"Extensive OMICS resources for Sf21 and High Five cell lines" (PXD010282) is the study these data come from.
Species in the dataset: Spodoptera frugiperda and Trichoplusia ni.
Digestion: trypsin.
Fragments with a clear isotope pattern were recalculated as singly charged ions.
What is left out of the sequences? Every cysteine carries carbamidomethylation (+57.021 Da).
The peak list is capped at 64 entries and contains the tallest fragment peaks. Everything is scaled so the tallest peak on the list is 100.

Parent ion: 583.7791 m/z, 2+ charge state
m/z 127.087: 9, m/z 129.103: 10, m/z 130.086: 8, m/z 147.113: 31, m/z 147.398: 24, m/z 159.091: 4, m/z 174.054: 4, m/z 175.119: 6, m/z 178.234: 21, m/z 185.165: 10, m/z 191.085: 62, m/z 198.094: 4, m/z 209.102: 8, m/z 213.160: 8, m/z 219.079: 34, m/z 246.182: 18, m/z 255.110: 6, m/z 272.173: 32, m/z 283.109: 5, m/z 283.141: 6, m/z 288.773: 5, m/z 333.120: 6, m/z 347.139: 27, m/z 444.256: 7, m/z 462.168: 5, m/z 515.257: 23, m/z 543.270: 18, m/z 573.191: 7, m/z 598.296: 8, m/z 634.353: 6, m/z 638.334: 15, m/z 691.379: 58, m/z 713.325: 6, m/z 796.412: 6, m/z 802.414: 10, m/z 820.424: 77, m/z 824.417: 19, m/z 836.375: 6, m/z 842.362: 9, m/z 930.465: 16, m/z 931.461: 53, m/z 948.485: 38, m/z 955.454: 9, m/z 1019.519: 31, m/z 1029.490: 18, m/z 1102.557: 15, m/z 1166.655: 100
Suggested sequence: M(ox)AQEGGW(diox)IVK (0.85)
PTMs: oxidation on M1 and dioxidation on W7; Molecular formula: C50H79N13O17S; Calculated monoisotopic mass: 1165.5438 Da; Mass error: -0.1 ppm; Matched intensity: 57%; Bonds covered: 7 of 9; Species: Trichoplusia ni; Precursor neutral mass: 1165.544 Da
Assignments:
m/z 127.087: 9 (unassigned), m/z 129.103: 10 (y1-H2O+), m/z 130.086: 8 (y1-NH3+), m/z 147.113: 31 (y1+), m/z 147.398: 24 (unassigned), m/z 159.091: 4 (Imm-W), m/z 174.054: 4 (unassigned), m/z 175.119: 6 (unassigned), m/z 178.234: 21 (unassigned), m/z 185.165: 10 (int IV-CO), m/z 191.085: 62 (a2+), m/z 198.094: 4 (unassigned), m/z 209.102: 8 (unassigned), m/z 213.160: 8 (int IV), m/z 219.079: 34 (b2+), m/z 246.182: 18 (y2+), m/z 255.110: 6 (unassigned), m/z 272.173: 32 (unassigned), m/z 283.109: 5 (unassigned), m/z 283.141: 6 (b3-CH4SO+), m/z 288.773: 5 (unassigned), m/z 333.120: 6 (int GGW(diox)), m/z 347.139: 27 (b3+), m/z 444.256: 7 (unassigned), m/z 462.168: 5 (unassigned), m/z 515.257: 23 (unassigned), m/z 543.270: 18 (unassigned), m/z 573.191: 7 (b6-NH3+), m/z 598.296: 8 (unassigned), m/z 634.353: 6 (y5+), m/z 638.334: 15 (unassigned), m/z 691.379: 58 (y6+), m/z 713.325: 6 (unassigned), m/z 796.412: 6 (unassigned), m/z 802.414: 10 (y7-H2O+), m/z 820.424: 77 (y7+), m/z 824.417: 19 (unassigned), m/z 836.375: 6 (unassigned), m/z 842.362: 9 (unassigned), m/z 930.465: 16 (y8-H2O+), m/z 931.461: 53 (y8-NH3+), m/z 948.485: 38 (y8+), m/z 955.454: 9 (unassigned), m/z 1019.519: 31 (y9+), m/z 1029.490: 18 (unassigned), m/z 1102.557: 15 (unassigned), m/z 1166.655: 100 (unassigned)